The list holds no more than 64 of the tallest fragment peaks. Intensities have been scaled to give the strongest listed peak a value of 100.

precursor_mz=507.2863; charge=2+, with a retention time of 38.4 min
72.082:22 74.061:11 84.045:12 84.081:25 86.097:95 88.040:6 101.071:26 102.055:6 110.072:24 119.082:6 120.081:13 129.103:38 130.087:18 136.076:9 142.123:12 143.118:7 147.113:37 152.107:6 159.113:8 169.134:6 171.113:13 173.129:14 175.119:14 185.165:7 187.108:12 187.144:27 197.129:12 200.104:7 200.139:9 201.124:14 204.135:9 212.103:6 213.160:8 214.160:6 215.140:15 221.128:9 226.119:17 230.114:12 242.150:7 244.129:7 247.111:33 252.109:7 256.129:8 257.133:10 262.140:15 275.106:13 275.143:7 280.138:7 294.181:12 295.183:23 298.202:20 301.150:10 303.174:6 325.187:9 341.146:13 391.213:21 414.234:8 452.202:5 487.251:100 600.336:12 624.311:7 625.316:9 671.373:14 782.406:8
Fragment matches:
74.061 → imm T
84.045 → imm Q-17
84.081 → imm K-17
86.097 → imm L/I
88.040 → imm D
101.071 → imm Q
129.103 → y1-18
130.087 → y1-17
147.113 → y1
187.144 → a2
197.129 → b2-18
200.104 → int QA
212.103 → int TQ-18
215.140 → b2
226.119 → int PQ
230.114 → int TQ
244.129 → y4^2
262.140 → y2
301.150 → int TQA
325.187 → b3-18
341.146 → int PQD
391.213 → y7-18^2
414.234 → b4
487.251 → y4
600.336 → y5
671.373 → y6
782.406 → y7-17
Peptide: LTQAIPQDK [99%]
Modified residues: none; Matched intensity: 59%; Protein's organism: Caenorhabditis elegans; Observed mass: 1012.558 Da; Residues the ladder does not order: L1-T2, P6-Q7

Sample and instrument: Species listed for the study: Caenorhabditis elegans and Homo sapiens. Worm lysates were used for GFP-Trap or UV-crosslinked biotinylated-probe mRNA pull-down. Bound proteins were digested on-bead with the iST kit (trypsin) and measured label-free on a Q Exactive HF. The enzyme used for digestion was trypsin. Acquisition details: instrument Q Exactive HF, fragmentation HCD.